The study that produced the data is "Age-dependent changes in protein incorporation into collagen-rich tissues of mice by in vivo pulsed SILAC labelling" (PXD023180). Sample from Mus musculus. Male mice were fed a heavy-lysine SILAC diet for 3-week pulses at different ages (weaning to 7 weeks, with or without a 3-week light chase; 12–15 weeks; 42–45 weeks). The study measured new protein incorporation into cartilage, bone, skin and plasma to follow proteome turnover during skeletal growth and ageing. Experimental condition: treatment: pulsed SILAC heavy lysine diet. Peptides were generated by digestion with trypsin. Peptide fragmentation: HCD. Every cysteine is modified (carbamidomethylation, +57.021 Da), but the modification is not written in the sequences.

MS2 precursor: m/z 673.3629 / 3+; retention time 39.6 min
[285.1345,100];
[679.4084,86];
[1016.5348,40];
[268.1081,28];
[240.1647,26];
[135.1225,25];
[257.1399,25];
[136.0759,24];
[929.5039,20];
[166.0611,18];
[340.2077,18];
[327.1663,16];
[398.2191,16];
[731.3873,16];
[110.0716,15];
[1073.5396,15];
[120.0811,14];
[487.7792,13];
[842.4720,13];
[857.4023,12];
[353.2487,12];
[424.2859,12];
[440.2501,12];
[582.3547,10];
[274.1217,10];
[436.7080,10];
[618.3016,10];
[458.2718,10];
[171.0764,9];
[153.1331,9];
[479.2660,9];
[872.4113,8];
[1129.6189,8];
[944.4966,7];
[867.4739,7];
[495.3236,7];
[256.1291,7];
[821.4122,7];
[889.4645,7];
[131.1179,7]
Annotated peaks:
immonium H	110.0716
immonium F	120.0811
y1-H2O	135.1225
immonium Y	136.0759
y1	153.1331
y2	240.1647
int. PSA	256.1291
a2	257.1399
b2	285.1345
int. PSAA	327.1663
y7++	340.2077
y3	353.2487
b3	398.2191
y4	424.2859
int. PSAAL	440.2501
y5	495.3236
y6	582.3547
y7	679.4084
y8	842.4720
y16++	867.4739
b7	889.4645
y9	929.5039
y10	1016.5348
y11	1129.6189
Leading candidate: FHLDK[Label:13C(6)]NQLSSYPSAALSK[Label:13C(6)]
Conf.: very strong, 99%
Mods: a heavy SILAC label on K5 and a heavy SILAC label on K18
Calculated mass: 2017.0671 Da
Error: -0.1 ppm
Intensity explained: 74%
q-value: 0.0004
From protein: Chondroadherin (Chad, O55226)
Taxon: Mus musculus
Residues whose order the peaks leave open: F1-H2, D4-Q7